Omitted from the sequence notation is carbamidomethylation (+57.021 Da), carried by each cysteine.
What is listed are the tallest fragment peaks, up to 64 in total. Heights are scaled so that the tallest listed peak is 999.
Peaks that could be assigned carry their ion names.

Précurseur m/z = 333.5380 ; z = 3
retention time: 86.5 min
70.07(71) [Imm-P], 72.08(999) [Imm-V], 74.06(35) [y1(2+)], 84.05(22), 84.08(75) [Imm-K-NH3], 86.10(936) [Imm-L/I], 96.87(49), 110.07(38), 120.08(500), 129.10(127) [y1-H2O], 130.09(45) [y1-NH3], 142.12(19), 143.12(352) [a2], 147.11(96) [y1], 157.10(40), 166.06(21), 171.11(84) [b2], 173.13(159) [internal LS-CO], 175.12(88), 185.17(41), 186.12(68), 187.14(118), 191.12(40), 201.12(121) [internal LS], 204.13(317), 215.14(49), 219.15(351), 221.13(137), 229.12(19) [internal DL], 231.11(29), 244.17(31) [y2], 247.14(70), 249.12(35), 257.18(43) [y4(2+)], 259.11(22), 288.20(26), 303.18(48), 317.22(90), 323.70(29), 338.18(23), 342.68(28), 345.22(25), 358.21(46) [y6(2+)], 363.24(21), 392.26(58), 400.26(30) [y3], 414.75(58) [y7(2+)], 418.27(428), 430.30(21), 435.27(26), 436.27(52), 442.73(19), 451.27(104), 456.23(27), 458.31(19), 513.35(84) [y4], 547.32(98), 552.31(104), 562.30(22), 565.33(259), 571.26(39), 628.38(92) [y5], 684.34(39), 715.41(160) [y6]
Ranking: {"AVLSDLRPK": "near certain, 99%"}
Modifications: none; Chemical formula: C44H79N13O13; Theoretical neutral mass: 997.5920 Da; Mass error: +0.1 ppm; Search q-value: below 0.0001; Measured neutral mass: 997.592 Da

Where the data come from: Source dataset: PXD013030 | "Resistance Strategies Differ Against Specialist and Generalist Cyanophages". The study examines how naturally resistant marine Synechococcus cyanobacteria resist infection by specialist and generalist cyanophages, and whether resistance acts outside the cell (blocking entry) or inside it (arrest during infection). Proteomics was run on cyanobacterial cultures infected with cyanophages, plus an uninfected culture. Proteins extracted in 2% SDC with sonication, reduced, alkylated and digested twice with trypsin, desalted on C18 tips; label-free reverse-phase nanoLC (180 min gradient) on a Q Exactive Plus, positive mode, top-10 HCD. The sample: organism: Synechococcus; treatment: cyanophage infection. Proteins were subjected to digestion with trypsin. Fragmentation used: HCD.